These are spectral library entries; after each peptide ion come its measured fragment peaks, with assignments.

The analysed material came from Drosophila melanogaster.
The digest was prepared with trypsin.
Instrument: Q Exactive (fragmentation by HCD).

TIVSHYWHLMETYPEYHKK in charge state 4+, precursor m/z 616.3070
187.108,5 (internal VS)
187.144,100 (a2)
215.139,22 (b2)
225.098,8 (internal SH)
227.102,9 (internal PE)
237.123,5
240.097,4
261.091,4 (internal ME)
266.160,14 (internal HK)
273.135,6 (internal HY-CO)
275.207,9 (y2)
301.128,14 (internal HY)
342.155,5
353.182,7
356.152,5
362.134,4 (internal MET)
388.159,5 (internal SHY)
390.164,7 (internal YPE)
391.689,5
401.215,20 (y6++)
405.687,10
412.266,12 (y3)
412.696,6
429.224,6 (internal YHK)
448.231,5
458.165,4
462.229,10
487.214,9
498.756,10
499.222,10
512.754,14 (b8++)
527.224,12 (internal PEYH)
528.235,4
542.736,5
569.295,13 (b9++)
575.329,18 (y4)
592.270,9
620.265,5
633.790,11
634.809,5 (b10++)
642.792,6
650.362,4
655.318,20 (internal PEYHK)
673.320,6
699.335,15 (b11++)
701.356,4 (b6)
704.373,11 (y5)
711.294,6
740.854,12 (b12-H2O++)
749.865,5 (b12++)
750.361,6 (b12++ 13C)
782.372,5
783.405,4
801.424,67 (y6)
810.366,8
824.380,5
923.452,6
962.419,7
964.486,9 (y7)
1024.499,6 (b8)
1065.536,8 (y8)
1194.577,8 (y9)
1325.633,8
1326.618,6
Certainty: confident

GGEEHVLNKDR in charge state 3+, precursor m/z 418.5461
87.056,72 (a2)
102.055,56 (immonium E)
110.071,74 (immonium H)
115.050,67 (b2)
129.102,25
130.050,10
141.066,23
149.023,69
159.076,35 (internal GE-CO)
175.119,85 (y1)
187.071,25 (internal GE)
209.140,24 (internal HV-CO)
209.624,8 (y3++)
221.103,13
226.119,11
237.134,24 (internal HV)
244.093,10 (b3)
249.098,38 (internal EH-H2O)
266.645,12 (y4++)
267.108,41 (internal EH)
290.145,41 (y2)
291.141,8
319.171,8
323.187,13 (y5++)
331.514,10
347.680,13
348.165,13 (internal EHV-H2O)
366.176,16 (internal EHV)
368.523,7
368.852,20
372.721,14 (y6++)
374.528,33
378.140,31 (internal EEH-H2O)
387.860,13
393.534,9
393.865,15
396.151,20 (internal EEH)
399.539,54 (y10+++)
412.543,8 (p-H2O+++)
432.739,10 (y7-NH3++)
441.251,74 (y7++)
449.213,7
453.170,9 (internal GEEH)
477.207,14
482.198,12 (a5)
488.255,10
496.767,41 (y8-H2O++)
505.773,44 (y8++)
510.194,17 (b5)
515.258,20 (y4-NH3)
532.283,83 (y4)
543.248,7
552.241,7
552.777,12
561.288,35 (y9-H2O++)
570.292,22 (y9++)
581.267,8 (a6)
590.292,7 (y10-NH3++)
598.804,20 (y10++)
609.260,18 (b6)
628.339,16 (y5-NH3)
645.367,100 (y5)
727.409,10 (y6-NH3)
744.435,66 (y6)
Certainty: confident

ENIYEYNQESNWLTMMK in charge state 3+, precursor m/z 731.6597
159.092,55 (immonium W)
181.061,15
199.071,14
200.139,10 (internal NI-CO)
202.083,9 (internal SN)
204.086,9
209.056,12
226.082,73 (b2-H2O)
228.134,11 (internal NI)
233.094,17 (internal TM)
233.164,24
243.109,15 (internal NQ)
244.092,91 (b2)
247.108,16 (y4-NH3++)
249.159,11 (internal IY-CO)
258.108,10 (internal QE)
261.160,10
265.118,33 (internal YE-CO)
275.102,10 (internal YE-H2O)
277.154,11 (internal IY)
278.114,19 (internal YN)
278.153,53 (y2)
293.113,55 (internal YE)
294.145,28
311.171,57
328.168,11
339.165,41 (b3-H2O)
355.123,10
357.176,45 (b3)
384.224,10
388.159,13 (internal SNW)
389.144,18 (internal EYN-H2O)
407.156,11 (internal EYN)
409.194,43 (y3)
456.174,9 (internal YEY)
457.208,16
475.211,12
502.230,17 (b4-H2O)
510.241,100 (y4)
517.202,9 (internal ESNW)
520.240,15 (b4)
535.212,9 (internal EYNQ)
550.335,11
603.321,49
604.337,10
623.326,61 (y5)
631.274,13 (b5-H2O)
632.261,14 (b5-NH3)
649.282,21 (b5)
666.279,9
698.282,9
701.775,9
716.413,15
809.407,35 (y6)
812.339,13 (b6)
817.462,11
826.447,47
887.367,10
923.449,30 (y7)
993.455,11 (y8-NH3)
1010.478,62 (y8)
1121.503,11 (y9-H2O)
1122.508,12 (y9-H2O 13C)
1139.518,31 (y9)
Certainty: confident

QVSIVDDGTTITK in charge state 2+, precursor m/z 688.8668
101.071,9 (a1)
110.071,7
126.055,27
129.066,9
129.102,18 (y1-H2O)
130.086,8 (y1-NH3)
136.076,9
138.055,7
138.091,12
147.113,16 (y1)
155.118,21
169.097,11
173.128,31 (internal SI-CO)
174.055,6
175.119,6
182.129,44
183.113,69 (internal SI-H2O)
185.092,6
200.139,100 (a2)
201.123,10 (internal SI)
204.086,12
210.123,24 (b2-H2O)
211.107,13 (b2-NH3)
215.139,10 (internal TI)
228.134,35 (b2)
230.150,8 (y2-H2O)
233.149,14
238.118,7
248.160,31 (y2)
252.133,6
256.129,7
270.144,19
279.145,6
280.127,6
297.155,25 (b3-H2O)
298.137,13 (b3-NH3)
315.166,12 (b3)
348.189,7
361.243,11 (y3)
365.217,21
383.228,31
392.230,9
393.212,13
401.239,28
410.239,12 (b4-H2O)
411.223,11 (b4-NH3)
454.154,8
462.292,17 (y4)
472.165,9
488.274,7
553.217,5
571.231,7
575.316,14
620.361,29 (y6)
625.348,12
679.861,18 (p-H2O++)
735.391,20 (y7)
753.339,6
850.413,51 (y8)
931.474,6 (y9-H2O)
937.432,7
949.482,48 (y9)
1062.565,10 (y10)
1149.599,44 (y11)
Certainty: confident

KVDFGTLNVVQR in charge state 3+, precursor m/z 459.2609
101.071,14 (immonium Q)
104.053,9
110.072,10
115.087,9
116.071,8
120.081,65 (immonium F)
129.102,49
130.065,20
130.087,12
133.086,25
136.076,43
141.102,9
143.118,8
147.113,13
158.092,11 (y1-NH3)
169.133,16
175.119,70 (y1)
183.113,16
186.124,18 (internal NV-CO)
187.144,11
203.118,14
214.119,8 (internal NV)
228.134,20 (internal LN)
229.100,8
235.108,8
237.123,25 (b4-NH3++)
258.156,17
267.116,52
268.139,9
269.122,8
272.172,24
276.167,9
286.151,27 (y2-NH3)
295.111,11
301.669,8
303.177,58 (y2)
325.188,9 (b3-H2O)
343.199,9 (b3)
351.171,8
358.210,9
396.193,10
402.246,100 (y3)
418.212,10
421.172,9 (internal DFGT)
423.235,19
439.232,9
470.280,25
482.208,11
501.315,36 (y4)
511.297,9
517.282,12
536.322,9
547.288,10 (b5)
598.331,23 (y5-NH3)
615.357,67 (y5)
626.323,9
628.311,9
630.323,30 (b6-H2O)
648.335,27 (b6)
650.361,20
711.417,8 (y6-NH3)
761.422,11 (b7)
820.465,15
875.462,10 (b8)
Certainty: confident